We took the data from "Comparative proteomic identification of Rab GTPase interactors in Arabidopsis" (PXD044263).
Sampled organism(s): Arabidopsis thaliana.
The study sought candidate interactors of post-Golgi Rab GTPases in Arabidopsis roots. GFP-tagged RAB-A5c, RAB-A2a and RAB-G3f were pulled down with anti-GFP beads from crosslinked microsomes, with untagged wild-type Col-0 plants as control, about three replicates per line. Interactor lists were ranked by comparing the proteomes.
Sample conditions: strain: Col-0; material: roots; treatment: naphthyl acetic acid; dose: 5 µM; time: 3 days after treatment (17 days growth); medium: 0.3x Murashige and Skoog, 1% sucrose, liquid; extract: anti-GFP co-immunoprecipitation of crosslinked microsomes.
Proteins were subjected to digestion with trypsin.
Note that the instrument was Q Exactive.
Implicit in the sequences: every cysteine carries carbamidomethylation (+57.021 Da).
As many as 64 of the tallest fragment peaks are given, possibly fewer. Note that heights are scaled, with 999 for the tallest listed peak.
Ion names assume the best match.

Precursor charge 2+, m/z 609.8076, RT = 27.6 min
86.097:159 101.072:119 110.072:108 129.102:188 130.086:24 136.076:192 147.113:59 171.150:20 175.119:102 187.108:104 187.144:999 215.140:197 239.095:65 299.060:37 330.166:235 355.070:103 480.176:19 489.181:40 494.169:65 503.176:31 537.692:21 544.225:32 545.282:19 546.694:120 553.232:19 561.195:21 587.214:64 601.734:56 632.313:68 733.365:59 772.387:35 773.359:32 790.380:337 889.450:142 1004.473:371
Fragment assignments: 86.10 -> imm. L/I | 101.07 -> imm. Q | 175.12 -> y1 | 187.14 -> a2 | 215.14 -> b2 | 330.17 -> b3 | 545.28 -> y4 | 632.31 -> y5 | 733.37 -> y6 | 773.36 -> y7-NH3 | 790.38 -> y7 | 889.45 -> y8 | 1004.47 -> y9
Peptide matches:
- TIDVGTSNQQR (prob. 99%)
PTMs: none | Molecular formula: C48H83N17O20 | Calculated mass: 1217.6000 Da | Precursor mass error: +0.5 ppm | Share of listed intensity explained: 67% | Protein: Ras-related protein RABG3f (RABG3F, Q9LS94) | Measured neutral mass: 1217.601 Da